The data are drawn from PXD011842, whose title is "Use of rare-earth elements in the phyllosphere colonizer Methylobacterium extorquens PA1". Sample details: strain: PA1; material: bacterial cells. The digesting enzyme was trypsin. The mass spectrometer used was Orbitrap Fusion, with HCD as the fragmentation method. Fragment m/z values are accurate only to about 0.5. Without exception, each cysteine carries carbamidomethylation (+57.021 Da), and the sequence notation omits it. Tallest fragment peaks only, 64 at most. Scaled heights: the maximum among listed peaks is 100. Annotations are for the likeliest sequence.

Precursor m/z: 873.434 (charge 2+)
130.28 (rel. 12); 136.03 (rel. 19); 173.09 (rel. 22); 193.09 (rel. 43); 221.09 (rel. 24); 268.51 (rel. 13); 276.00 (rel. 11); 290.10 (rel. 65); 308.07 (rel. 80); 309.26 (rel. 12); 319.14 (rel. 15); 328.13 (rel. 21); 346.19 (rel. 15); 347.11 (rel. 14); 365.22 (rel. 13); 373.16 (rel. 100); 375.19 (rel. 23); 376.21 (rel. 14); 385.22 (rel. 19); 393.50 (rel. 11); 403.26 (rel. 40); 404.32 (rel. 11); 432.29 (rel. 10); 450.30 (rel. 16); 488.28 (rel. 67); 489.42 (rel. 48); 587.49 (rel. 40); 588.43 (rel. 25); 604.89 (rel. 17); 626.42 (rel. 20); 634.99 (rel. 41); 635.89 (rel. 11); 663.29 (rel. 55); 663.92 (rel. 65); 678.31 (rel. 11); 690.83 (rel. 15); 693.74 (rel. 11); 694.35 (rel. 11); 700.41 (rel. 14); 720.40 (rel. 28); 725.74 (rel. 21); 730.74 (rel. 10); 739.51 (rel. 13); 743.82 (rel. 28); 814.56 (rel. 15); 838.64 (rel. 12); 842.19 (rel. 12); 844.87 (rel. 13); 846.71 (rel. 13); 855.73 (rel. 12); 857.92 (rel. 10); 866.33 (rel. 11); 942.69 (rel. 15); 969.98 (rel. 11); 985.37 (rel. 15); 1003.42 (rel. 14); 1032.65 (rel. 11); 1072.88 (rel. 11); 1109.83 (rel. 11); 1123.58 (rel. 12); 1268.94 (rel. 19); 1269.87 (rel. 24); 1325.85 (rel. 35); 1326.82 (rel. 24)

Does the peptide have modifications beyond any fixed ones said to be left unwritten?
No.

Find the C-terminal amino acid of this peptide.
Lysine (K).

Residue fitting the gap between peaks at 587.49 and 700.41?
A difference of 112.92 is observed; it matches leucine or isoleucine (L/I), residue mass 113.08.

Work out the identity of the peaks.
276.00,y2 +EK
373.16,y3 +P
488.28,y4 +D
587.49,y5 +V
700.41,y6 +I
634.99,y11(2+)
1325.85,y12 +G
663.29,y12(2+)
844.87,y15(2+) +YSI
221.09,b2 +GY
308.07,b3 +S
290.10,b3-H2O
403.26,b4-H2O
193.09,a2
450.30,a5
136.03,Y immonium
404.32,b4-H2O M+1
1326.82,y12 M+1

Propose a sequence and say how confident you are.
#1 GYSIGPDDQLIVDPEK | 0.99

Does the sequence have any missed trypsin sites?
Zero missed sites.

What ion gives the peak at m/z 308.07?
m/z 308.07 is identified as b3, representing the first 3 residues (GYS), charge 1+.

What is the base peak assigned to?
Identity of m/z 373.16: y3 - the last 3 residues (PEK), charge 1+.